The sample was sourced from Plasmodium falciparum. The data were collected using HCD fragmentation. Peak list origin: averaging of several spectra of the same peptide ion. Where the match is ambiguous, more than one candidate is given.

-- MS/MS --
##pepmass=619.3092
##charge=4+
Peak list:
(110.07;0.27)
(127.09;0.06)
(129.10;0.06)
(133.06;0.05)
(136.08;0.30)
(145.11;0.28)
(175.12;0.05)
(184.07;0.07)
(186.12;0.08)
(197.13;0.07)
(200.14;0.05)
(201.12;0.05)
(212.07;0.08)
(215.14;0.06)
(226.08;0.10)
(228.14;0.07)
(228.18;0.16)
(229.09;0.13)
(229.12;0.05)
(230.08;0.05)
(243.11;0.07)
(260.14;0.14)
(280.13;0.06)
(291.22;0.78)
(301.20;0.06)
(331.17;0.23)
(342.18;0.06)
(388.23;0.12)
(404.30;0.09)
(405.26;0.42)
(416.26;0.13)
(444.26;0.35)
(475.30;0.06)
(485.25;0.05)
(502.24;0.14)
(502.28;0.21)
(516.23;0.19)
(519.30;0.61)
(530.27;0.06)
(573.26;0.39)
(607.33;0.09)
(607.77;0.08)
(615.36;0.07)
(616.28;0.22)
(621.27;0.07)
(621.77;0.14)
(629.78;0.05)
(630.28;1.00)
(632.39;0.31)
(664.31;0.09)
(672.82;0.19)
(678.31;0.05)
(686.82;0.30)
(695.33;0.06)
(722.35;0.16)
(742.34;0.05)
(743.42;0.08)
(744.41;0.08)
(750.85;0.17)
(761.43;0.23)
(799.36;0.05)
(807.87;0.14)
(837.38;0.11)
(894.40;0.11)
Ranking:
1. [iTRAQ4plex]-DAIYDDGHNNIQNVEINNK[iTRAQ4plex]	99%
PTMs: an iTRAQ 4-plex tag on the N-terminus and an iTRAQ 4-plex tag on K19
Chemical formula: C99[13C]6H164N30[15N]2O37
Calculated monoisotopic mass: 2473.2077 Da
Matched intensity: 79%
Backbone bonds with an ion: 18 of 18
Explained peaks: immonium H at 110.07 | immonium Y at 136.08 | whole tag at 145.11 | int. NI-CO at 200.14 | int. VE-CO at 201.12 | int. NI at 228.14 | int. NN at 229.09 | int. VE at 229.12 | int. QN at 243.11 | b1+ at 260.14 | y1+ at 291.22 | b2+ at 331.17 | int. NNI at 342.18 | y2-NH3+ at 388.23 | y2+ at 405.26 | a3+ at 416.26 | b3+ at 444.26 | y3-NH3+ at 502.28 | b8++ at 516.23 | y3+ at 519.30 | b9++ at 573.26 | b4+ at 607.33 | y4-NH3+ at 615.36 | b10-H2O++ at 621.27 | b10-NH3++ at 621.77 | b10++ at 630.28 | y4+ at 632.39 | b11-NH3++ at 678.31 | b11++ at 686.82 | b5+ at 722.35 | b12-NH3++ at 742.34 | y5-H2O+ at 743.42 | y5-NH3+ at 744.41 | b12++ at 750.85 | y5+ at 761.43 | b13-NH3++ at 799.36 | b13++ at 807.87 | b6+ at 837.38 | b7+ at 894.40